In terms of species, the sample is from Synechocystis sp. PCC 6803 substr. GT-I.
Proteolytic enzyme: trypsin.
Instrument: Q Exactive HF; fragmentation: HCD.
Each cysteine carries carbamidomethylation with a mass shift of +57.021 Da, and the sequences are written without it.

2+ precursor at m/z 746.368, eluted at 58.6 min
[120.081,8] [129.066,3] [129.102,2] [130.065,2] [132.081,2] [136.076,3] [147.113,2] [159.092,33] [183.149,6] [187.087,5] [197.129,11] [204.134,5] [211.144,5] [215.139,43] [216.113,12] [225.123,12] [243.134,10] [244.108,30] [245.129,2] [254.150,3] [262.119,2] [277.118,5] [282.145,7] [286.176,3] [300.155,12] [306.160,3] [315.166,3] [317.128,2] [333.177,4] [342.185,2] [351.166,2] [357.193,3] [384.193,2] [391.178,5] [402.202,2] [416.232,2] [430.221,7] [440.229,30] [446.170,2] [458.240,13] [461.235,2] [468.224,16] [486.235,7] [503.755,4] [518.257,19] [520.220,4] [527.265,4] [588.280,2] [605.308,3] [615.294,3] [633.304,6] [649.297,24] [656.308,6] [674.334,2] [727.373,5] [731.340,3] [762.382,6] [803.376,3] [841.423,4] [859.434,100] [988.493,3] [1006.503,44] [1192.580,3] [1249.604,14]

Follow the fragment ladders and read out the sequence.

The precursor is at m/z 746.368, its charge is 2+, and its neutral mass is 1490.721 Da.

Beginning at water plus a proton (19.018), read the y ions from the C-terminus:
y1 147.113: +128.095 = K
y2 204.134: +57.021 = G
y3 333.177: +129.043 = E
y4 461.235: +128.058 = Q
y5 518.257: +57.022 = G
y6 649.297: +131.040 = M
y7 762.382: +113.085 = L/I
y8 859.434: +97.052 = P
y9 1006.503: +147.069 = F
y10 1192.580: +186.077 = W
y11 1249.604: +57.024 = G
From: last y ion; to: whole peptide (MH+); difference: 242.12 = a gap consistent with E + L/I, or K + N

Beginning at a proton (1.007), read the b ions from the N-terminus:
b2 243.134: +242.127 = a gap consistent with E + L/I, or K + N
b3 300.155: +57.021 = G
b4 486.235: +186.080 = W
b5 633.304: +147.069 = F

Reading, N- to C-terminus: [242.127]GWFPLMGQEGK (unresolved stretches are given as masses). L = Leu or Ile.

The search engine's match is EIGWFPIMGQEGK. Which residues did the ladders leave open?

242.127 = EI (calculated 242.127)
Whole peptide: calculated 1490.723 Da, measured 1490.721.

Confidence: confident
Peak labels:
* 120.081 = immonium F
* 129.102 = y1-18
* 147.113 = y1
* 159.092 = immonium W
* 183.149 = int. PI-28
* 204.134 = y2
* 211.144 = int. PI
* 215.139 = a2
* 216.113 = int. GW-28
* 225.123 = b2-18
* 243.134 = b2
* 244.108 = int. GW
* 245.129 = int. FP
* 282.145 = b3-18
* 300.155 = b3
* 315.166 = y3-18
* 317.128 = int. MGQ
* 333.177 = y3
* 342.185 = int. PIM
* 357.193 = int. IGW
* 391.178 = int. GWF
* 430.221 = y8^2+
* 446.170 = int. MGQE
* 458.240 = a4
* 461.235 = y4
* 468.224 = b4-18
* 486.235 = b4
* 503.755 = y9^2+
* 518.257 = y5
* 527.265 = int. PIMGQ
* 588.280 = y10-17^2+
* 605.308 = a5
* 615.294 = b5-18
* 633.304 = b5
* 649.297 = y6
* 656.308 = int. PIMGQE
* 762.382 = y7
* 841.423 = y8-18
* 859.434 = y8
* 988.493 = y9-18
* 1006.503 = y9
* 1192.580 = y10
* 1249.604 = y11